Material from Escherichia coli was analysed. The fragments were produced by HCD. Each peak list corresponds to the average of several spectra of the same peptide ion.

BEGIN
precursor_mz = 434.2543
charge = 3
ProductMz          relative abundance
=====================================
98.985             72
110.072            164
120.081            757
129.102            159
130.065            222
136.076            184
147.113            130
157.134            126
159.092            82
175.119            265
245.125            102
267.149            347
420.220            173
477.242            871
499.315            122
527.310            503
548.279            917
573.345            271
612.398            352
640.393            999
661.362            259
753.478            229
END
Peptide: RALWLLAGSASR
Conf.: 99%
PTMs: none; Calculated monoisotopic mass: 1299.7412 Da; Explained intensity: 67%; Bonds covered: 6 of 11; Protein match: tRNA-modifying protein YgfZ (ygfZ, P0ADE8); Residues whose order the peaks leave open: R1-W4, S9-S11
Peak identities: 175.119 is y(1); 420.220 is y(4); 477.242 is y(5); 548.279 is y(6); 661.362 is y(7); 527.310 is b(4); 640.393 is b(5); 753.478 is b(6); 245.125 is y(2)-17; 499.315 is a(4); 612.398 is a(5); 159.092 is immonium W